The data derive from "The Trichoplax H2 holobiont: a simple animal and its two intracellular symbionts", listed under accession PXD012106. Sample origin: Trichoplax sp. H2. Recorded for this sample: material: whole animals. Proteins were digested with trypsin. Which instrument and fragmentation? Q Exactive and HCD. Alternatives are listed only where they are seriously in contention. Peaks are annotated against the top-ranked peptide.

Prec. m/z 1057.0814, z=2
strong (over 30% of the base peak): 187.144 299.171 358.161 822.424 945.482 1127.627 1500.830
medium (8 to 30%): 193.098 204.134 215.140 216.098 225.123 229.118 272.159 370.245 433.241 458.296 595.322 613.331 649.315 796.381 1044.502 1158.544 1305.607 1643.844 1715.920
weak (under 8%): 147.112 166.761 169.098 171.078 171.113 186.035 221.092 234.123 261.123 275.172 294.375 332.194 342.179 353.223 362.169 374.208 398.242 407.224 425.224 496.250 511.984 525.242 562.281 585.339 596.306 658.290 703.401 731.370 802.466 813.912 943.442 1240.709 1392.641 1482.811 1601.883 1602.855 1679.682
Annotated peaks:
- y_1, 147.112
- b_2, 171.113
- b_4, 299.171
- int. AGVN, 342.179
- int. TPY, 362.169
- a_5, 370.245
- int. PYI, 374.208
- b_5, 398.242
- y_4, 458.296
- a_7, 585.339
- b_7-H2O, 595.322
- b_7-NH3, 596.306
- b_7, 613.331
- y_7, 703.401
- y_8, 802.466
- y_11, 1127.627
- y_12, 1240.709
- y_14-H2O, 1482.811
- y_14, 1500.830
- y_15, 1601.883
- y_16, 1715.920
Interpretation: AVAGVNTPYIPIDVSASPLTK
ID confidence: 99%
Other contenders: none in contention
Modified residues: none; Elemental formula: C96H157N23O30; Calculated mass: 2112.1467 Da; Error: +0.7 ppm; Backbone bonds with an ion: 11 of 20; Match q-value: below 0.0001; Precursor neutral mass: 2112.148 Da